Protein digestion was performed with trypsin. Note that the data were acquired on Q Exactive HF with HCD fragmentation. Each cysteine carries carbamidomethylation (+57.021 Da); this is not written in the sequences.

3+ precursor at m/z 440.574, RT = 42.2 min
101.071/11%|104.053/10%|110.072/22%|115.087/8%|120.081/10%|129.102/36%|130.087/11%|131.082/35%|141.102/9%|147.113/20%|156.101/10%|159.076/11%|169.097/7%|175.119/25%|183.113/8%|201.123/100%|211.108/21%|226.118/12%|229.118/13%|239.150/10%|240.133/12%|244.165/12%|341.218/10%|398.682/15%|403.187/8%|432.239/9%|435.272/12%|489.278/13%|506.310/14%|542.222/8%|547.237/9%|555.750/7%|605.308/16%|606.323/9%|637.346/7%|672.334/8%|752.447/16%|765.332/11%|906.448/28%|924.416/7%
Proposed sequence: DINPQGINHALK
Estimated probability: 90%
Competing matches: none found
Modified residues: none | Explained intensity: 44% | Bonds covered: 4 of 11 | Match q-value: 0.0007 | Observed mass: 1318.700 Da
Ion assignments:
a2 201.123
y1-H2O 129.102
imm(H) 110.072
b2-H2O 211.108
y1 147.113
y7 752.447
y9^2 489.278
b2 229.118
imm(Q) 101.071
y1-NH3 130.087
y8-NH3^2 432.239